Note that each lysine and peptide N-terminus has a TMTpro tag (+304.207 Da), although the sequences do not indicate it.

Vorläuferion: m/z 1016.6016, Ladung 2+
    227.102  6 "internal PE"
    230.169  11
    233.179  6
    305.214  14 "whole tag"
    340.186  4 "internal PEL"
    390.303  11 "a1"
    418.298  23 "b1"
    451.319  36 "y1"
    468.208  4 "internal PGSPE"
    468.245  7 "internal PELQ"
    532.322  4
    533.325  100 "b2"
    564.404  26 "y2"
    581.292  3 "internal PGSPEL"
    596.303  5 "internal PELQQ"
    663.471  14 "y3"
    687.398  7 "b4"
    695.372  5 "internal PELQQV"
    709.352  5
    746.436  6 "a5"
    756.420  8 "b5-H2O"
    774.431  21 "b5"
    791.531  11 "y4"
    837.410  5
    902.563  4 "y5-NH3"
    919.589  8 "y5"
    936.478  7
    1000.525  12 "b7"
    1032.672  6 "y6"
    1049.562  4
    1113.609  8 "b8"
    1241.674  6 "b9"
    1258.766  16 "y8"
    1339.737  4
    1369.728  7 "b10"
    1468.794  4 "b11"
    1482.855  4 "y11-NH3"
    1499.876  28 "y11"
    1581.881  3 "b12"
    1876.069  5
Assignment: LDPGSPELQQVLK
How sure: firm
Other possibilities: none close
Formula: C79[13C]14H156N18[15N]4O27 | Error: +1.2 ppm | Bonds covered: 10 of 12 | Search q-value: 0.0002 | Protein: Fatty acid synthase (Fasn, P19096) | Order taken from the database: P3-G4, P6-E7

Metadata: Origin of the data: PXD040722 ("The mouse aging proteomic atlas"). Sample source (organism): Mus musculus. Experimental condition: strain: C57BL/6J; genotype: wild type; mixed in run: ages 6, 15, 24 and 30 months. The peptides come from proteins digested with trypsin. Instrument of acquisition: Orbitrap Fusion Lumos.